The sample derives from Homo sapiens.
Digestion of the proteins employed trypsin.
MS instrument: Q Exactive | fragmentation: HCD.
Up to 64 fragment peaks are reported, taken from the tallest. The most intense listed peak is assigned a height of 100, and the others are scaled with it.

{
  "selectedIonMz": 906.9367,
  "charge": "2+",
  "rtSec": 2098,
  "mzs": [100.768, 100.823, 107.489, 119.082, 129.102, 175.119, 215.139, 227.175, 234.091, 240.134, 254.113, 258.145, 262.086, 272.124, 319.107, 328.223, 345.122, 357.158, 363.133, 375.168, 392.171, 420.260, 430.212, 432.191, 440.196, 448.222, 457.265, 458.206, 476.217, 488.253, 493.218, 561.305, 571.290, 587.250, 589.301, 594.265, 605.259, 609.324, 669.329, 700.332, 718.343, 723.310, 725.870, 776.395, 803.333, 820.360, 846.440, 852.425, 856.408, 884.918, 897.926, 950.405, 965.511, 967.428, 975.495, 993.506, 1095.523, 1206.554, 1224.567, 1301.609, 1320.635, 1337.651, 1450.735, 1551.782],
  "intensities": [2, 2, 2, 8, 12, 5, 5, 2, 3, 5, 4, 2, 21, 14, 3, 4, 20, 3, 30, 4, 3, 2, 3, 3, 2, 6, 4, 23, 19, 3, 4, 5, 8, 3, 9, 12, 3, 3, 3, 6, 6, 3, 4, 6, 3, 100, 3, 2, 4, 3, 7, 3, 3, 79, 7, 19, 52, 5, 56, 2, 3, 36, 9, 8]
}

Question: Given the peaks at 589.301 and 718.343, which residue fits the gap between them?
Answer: The step is 129.042; glutamate (E) has residue mass 129.043 and matches it.

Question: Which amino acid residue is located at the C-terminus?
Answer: R = arginine.

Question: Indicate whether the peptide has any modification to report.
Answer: Yes, the peptide has carbamidomethylation on C2 and carbamidomethylation on C14.

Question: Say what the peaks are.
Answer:
175.119 → y(1)
215.139 → TL internal
227.175 → LL internal
234.091 → a(2)
240.134 → EK-H2O internal
258.145 → EK internal
262.086 → b(2)
319.107 → TGC[Carbamidomethyl] internal
328.223 → TLL internal
345.122 → b(3)-H2O
357.158 → C[Carbamidomethyl]TL-H2O internal
363.133 → b(3)
375.168 → C[Carbamidomethyl]TL internal
392.171 → y(3)
448.222 → a(4)
457.265 → TLLE internal
458.206 → b(4)-H2O
476.217 → b(4)
488.253 → b(8)-H2O²⁺
493.218 → y(4)
561.305 → a(5)
571.290 → b(5)-H2O
589.301 → b(5)
594.265 → y(5)
669.329 → y(11)²⁺
700.332 → b(6)-H2O
718.343 → b(6)
723.310 → y(6)
725.870 → y(12)²⁺
776.395 → y(13)²⁺
803.333 → y(7)-NH3
820.360 → y(7)
846.440 → b(7)
856.408 → y(14)²⁺
897.926 → p-H2O²⁺
950.405 → y(8)-NH3
965.511 → a(8)
967.428 → y(8)
975.495 → b(8)-H2O
993.506 → b(8)
1095.523 → y(9)
1206.554 → y(10)-H2O
1224.567 → y(10)
1337.651 → y(11)
1450.735 → y(12)
1551.782 → y(13)

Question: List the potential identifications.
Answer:
  TC[Carbamidomethyl]TLLEKFPETTGC[Carbamidomethyl]R (prob. 0.99)

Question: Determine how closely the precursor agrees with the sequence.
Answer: Error +2.3 ppm vs. calculated m/z 906.9346.

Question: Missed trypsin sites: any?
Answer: It contains 1, located after K7.